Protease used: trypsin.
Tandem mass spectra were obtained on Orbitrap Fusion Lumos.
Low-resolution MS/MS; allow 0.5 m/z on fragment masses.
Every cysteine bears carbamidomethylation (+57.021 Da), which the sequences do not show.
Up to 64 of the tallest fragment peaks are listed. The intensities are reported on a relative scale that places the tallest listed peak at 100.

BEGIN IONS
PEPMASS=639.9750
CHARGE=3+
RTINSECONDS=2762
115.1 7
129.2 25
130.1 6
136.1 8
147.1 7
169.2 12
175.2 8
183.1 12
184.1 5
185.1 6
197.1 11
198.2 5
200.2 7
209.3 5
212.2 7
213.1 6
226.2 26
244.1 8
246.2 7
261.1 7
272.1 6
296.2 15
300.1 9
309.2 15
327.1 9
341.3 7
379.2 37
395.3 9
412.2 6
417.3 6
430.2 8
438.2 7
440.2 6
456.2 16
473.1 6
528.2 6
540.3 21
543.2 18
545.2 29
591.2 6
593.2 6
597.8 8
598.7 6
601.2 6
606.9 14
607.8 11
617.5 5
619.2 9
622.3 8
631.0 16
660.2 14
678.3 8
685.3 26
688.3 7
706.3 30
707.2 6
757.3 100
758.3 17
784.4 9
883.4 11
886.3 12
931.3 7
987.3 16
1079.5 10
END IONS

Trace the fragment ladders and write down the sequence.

The precursor at m/z 639.9750 with charge 3+ has a neutral mass of 1916.903 Da.

y series | from C-terminus | start H2O + H+ (19.018):
y1 175.2: +156.2 = R
y3 417.3: +242.1 = a gap that fits E + L/I, or K/Q + N (order open)
y4 545.2: +127.9 = K/Q
y5 660.2: +115.0 = D
y6 757.3: +97.1 = P
y7 886.3: +129.0 = E
y8 987.3: +101.0 = T
From the last y ion to the whole peptide (MH+): 930.6 = residues left unassigned

b-ion ladder, read starting at the N-terminus, from a single proton (1.007):
b2 244.1: +243.1 = a gap that fits D + K/Q, or E + N, or G + W, or R + S (order open)
b3 430.2: +186.1 = W
b4 543.2: +113.0 = L/I
b5 706.3: +163.1 = Y
b7 931.3: +225.0 = a gap that fits K/Q + P (order open)

Together the steps give {243.1}WLY{225.0}TEPD(K/Q){242.1}R, with each open stretch written as its mass. L is written for L/I.

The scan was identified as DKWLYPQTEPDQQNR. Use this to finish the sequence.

DK accounts for the 243.1 gap (calc. 243.122).
PQ accounts for the 225.0 gap (calc. 225.111).
QN accounts for the 242.1 gap (calc. 242.102).
The peptide's calculated mass is 1916.902 Da.

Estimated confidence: high, 99%
Fragment assignments: 136.1 Imm-Y, 175.2 y1, 244.1 b2, 379.2 y6²⁺, 412.2 b3-H2O, 417.3 y3, 430.2 b3, 528.2 y4-NH3, 543.2 b4, 545.2 y4, 597.8 y10-H2O²⁺, 606.9 y10²⁺, 660.2 y5, 678.3 a5 or b11-H2O²⁺, 706.3 b5, 707.2 b5+i, 757.3 y6, 758.3 y6+i, 886.3 y7, 931.3 b7, 987.3 y8